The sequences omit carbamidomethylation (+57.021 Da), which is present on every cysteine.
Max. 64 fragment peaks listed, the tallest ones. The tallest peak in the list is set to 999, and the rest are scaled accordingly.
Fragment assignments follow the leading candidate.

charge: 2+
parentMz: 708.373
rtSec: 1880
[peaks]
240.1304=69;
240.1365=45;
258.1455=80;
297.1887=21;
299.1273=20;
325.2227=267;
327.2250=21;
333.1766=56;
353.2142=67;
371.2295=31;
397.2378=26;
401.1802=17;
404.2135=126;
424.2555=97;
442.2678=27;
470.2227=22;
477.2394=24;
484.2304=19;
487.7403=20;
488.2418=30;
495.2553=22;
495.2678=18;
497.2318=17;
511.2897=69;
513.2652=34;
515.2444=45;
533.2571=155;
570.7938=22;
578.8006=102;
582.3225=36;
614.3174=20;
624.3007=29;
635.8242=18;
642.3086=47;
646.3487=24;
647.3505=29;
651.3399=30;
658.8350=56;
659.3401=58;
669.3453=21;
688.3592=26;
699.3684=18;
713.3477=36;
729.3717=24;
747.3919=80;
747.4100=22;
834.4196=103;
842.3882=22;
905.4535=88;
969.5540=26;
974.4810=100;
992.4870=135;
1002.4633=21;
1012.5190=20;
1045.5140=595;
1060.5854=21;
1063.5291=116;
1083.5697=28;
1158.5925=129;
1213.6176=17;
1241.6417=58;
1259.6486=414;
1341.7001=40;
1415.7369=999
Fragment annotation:
| m/z | ion |
|---|---|
| 333.18 | y3 +EGK |
| 404.21 | y4 +A |
| 533.26 | y5 +E |
| 646.35 | y6 +L |
| 747.39 | y7 +T |
| 834.42 | y8 +S |
| 905.45 | y9 +A |
| 974.48 | y10 +S(-18.01) |
| 487.74 | y10 2+ |
| 1045.51 | y11 +A |
| 1158.59 | y12 +L |
| 1259.65 | y13 +T |
| 258.15 | b3 +GVT |
| 371.23 | b4 +L |
| 442.27 | b5 +A |
| 511.29 | b6 +S(-18.01) |
| 582.32 | b7 +A |
| 669.35 | b8 +S |
| 1012.52 | b11 +TLE |
| 1083.57 | b12 +A |
| 515.24 | y5-H2O |
| 729.37 | y7-H2O |
| 570.79 | y12-H2O 2+ |
| 1241.64 | y13-H2O |
| 1341.70 | y14-NH3 |
| 240.14 | b3-H2O |
| 353.21 | b4-H2O |
| 424.26 | b5-H2O |
| 651.34 | b8-H2O |
| 699.37 | p-H2O 2+ |
| 1415.74 | p |
Putative IDs: {"GVTLAS(-18.01)ASTLEAEGK": 0.80}
Measured neutral mass: 1414.731 Da

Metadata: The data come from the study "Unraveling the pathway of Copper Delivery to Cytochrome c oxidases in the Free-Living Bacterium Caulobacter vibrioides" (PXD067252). The sample was obtained from Caulobacter vibrioides NA1000. The proteins underwent trypsin digestion. The instrument used was timsTOF Pro.